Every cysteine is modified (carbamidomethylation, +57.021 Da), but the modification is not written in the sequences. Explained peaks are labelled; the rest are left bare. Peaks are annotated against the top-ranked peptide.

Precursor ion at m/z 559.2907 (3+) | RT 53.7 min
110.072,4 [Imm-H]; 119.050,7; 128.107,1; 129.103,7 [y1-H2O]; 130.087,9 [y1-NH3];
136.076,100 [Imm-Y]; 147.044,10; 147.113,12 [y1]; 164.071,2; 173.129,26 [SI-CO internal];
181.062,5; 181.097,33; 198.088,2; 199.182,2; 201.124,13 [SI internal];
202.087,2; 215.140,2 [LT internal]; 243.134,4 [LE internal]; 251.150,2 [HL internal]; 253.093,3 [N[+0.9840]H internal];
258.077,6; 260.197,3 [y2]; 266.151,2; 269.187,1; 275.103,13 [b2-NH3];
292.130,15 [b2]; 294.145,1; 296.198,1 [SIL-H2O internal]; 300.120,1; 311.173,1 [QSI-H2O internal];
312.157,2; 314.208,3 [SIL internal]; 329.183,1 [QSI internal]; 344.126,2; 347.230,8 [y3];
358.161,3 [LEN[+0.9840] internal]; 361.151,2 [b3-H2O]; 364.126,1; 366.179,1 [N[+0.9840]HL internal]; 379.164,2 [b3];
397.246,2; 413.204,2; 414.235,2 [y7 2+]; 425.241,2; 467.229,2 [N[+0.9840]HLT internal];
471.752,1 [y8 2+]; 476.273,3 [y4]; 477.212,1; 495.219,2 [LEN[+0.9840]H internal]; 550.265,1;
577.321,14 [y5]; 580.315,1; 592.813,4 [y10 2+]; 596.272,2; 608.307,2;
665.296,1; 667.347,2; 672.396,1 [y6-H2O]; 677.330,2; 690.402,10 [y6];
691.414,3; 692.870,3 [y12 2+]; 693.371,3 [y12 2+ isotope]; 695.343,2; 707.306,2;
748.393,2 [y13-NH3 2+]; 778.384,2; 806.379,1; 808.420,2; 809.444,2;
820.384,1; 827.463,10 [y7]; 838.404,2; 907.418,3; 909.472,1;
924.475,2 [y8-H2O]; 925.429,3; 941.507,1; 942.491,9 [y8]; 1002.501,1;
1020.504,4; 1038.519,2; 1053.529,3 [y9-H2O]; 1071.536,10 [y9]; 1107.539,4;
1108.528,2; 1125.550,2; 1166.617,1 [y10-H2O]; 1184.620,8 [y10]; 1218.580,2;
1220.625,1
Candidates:
- YQSILEN[+0.9840]HLTESIK: secure
Modifications: deamidation on N7
Calculated mass: 1674.8465 Da
From protein: Ras-related protein Rab-7b (RAB7B, Q96AH8)
Organism: Homo sapiens
Precursor neutral mass: 1674.850 Da
Order not shown by the fragments: Y1-Q2

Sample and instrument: This one is from Homo sapiens. enzyme=trypsin. Fragmentation used: HCD.